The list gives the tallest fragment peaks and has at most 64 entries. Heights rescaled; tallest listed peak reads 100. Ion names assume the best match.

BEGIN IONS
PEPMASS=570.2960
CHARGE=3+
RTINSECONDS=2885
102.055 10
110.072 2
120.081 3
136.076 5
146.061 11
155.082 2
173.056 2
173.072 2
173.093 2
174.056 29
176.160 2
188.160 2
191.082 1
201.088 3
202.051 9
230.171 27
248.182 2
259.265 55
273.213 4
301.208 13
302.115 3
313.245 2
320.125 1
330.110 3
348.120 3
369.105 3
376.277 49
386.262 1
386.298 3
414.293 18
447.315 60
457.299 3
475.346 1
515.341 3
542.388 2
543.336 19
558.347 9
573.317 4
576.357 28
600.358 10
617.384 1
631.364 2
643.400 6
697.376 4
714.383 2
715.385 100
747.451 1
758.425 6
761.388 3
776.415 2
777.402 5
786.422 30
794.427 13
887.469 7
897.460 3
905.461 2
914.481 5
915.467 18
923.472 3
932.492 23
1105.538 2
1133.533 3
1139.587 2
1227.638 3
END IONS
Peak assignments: 376.277 y1 +K[TMT6plex], 447.315 y2 +A, 576.357 y3 +E, 794.427 y4 +W[Dioxidation], 923.472 y5 +E, 301.208 b1 +[TMT6plex]-A, 414.293 b2 +L, 543.336 b3 +E, 600.358 b4 +G, 715.385 b5 +D, 786.422 b6 +A, 915.467 b7 +E, 1133.533 b8 +W[Dioxidation], 558.347 y3-H2O, 776.415 y4-H2O, 777.402 y4-NH3, 905.461 y5-H2O, 697.376 b5-H2O, 897.460 b7-H2O, 273.213 a1, 386.298 a2, 515.341 a3, 758.425 a6, 887.469 a7, 1105.538 a8, 173.056 GD internal, 173.093 AE-CO internal, 201.088 AE internal, 320.125 EW[Dioxidation]-CO internal, 330.110 EW[Dioxidation]-H2O internal, 348.120 EW[Dioxidation] internal, 102.055 Imm-E, 230.171 tag ion
Candidates:
1. [TMT6plex]-ALEGDAEW[Dioxidation]EAK[TMT6plex], probability 90%
Mods: a TMT 6/10/11-plex tag on the N-terminus, dioxidation on W8 and a TMT 6/10/11-plex tag on K11
Molecular formula: C69[13C]8H119N15[15N]2O26
Monoisotopic mass: 1707.8721 Da
Error: -3.5 ppm
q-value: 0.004
Protein match: Elongation factor Tu (tuf, P33166)
Position in protein: 179-189
Taxon: Bacillus subtilis
Measured neutral mass: 1707.866 Da
Order not fixed by the main ion series: none

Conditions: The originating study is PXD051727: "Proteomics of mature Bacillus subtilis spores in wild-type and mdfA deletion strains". Sampled organism(s): Bacillus subtilis PY79. Sample conditions: strain: PY79; material: mature spores; extract: high pH reversed-phase peptide fraction; fraction: 1. Proteins were cut into peptides with trypsin. MS/MS acquired on Orbitrap Fusion.